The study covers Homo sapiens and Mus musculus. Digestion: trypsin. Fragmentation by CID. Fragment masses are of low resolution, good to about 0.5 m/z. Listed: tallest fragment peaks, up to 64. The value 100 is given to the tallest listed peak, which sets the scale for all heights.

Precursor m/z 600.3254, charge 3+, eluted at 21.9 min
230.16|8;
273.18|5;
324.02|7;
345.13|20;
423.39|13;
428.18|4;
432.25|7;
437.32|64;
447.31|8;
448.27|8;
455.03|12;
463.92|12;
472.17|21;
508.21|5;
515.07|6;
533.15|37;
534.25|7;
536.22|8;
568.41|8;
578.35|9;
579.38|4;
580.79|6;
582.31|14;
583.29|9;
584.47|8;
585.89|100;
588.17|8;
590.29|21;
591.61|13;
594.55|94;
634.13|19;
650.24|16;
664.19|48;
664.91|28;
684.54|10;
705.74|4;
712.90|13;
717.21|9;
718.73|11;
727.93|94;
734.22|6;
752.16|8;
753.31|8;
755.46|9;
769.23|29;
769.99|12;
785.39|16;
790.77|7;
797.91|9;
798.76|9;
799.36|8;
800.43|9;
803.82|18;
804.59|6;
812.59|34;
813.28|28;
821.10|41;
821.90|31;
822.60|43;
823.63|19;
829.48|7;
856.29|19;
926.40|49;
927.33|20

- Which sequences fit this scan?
  [TMT6plex]-DSTPSRPTQQPLSR 99%

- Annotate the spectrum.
  345.13,b1
432.25,b2
437.32,b6++
463.92,y8++
472.17,y4
533.15,b3
534.25,b3 isotope
536.22,b8++
594.55,precursor-H2O+++
664.19,b10++
684.54,y12++
712.90,b11++
717.21,b5
727.93,y13++
769.23,b12++
803.82,b13-H2O++
812.59,b13++
829.48,y7
926.40,y8
927.33,y8 isotope

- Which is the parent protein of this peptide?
  Adenomatous polyposis coli protein (Apc, Q61315, Mus musculus), residues 2306 to 2319.

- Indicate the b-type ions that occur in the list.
  b1, b2, b3, b5, b6, b8, b10, b11, b12 and b13.